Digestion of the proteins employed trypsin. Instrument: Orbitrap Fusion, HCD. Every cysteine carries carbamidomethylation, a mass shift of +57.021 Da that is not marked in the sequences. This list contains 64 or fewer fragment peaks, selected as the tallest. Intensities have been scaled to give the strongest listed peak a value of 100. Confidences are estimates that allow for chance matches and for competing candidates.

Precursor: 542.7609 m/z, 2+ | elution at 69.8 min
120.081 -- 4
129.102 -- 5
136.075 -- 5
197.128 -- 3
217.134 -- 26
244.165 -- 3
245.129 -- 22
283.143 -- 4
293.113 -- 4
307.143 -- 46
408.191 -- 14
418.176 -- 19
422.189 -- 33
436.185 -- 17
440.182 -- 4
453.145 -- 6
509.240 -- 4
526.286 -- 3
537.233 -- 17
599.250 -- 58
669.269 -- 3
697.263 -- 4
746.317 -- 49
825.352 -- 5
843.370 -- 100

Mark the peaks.
Imm-F: 120.081
y1-18: 129.102
Imm-Y: 136.075
int(PF-28): 217.134
int(PF): 245.129
int(YE): 293.113
y2: 307.143
int(PFY): 408.191
y3-18: 418.176
y6(2+): 422.189
y3: 436.185
int(FYE): 440.182
int(YEC): 453.145
int(PFYE): 537.233
y4: 599.250
int(PFYEC): 697.263
y5: 746.317
y6-18: 825.352
y6: 843.370

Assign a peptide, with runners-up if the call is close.
GAIPFYECK
Reliability: 99%

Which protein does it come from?
Paternally-expressed gene 3 protein (PEG3, Q9GZU2), residues 1327 to 1335.

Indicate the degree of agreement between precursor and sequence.
A theoretical m/z of 542.7602 puts the error at +1.2 ppm.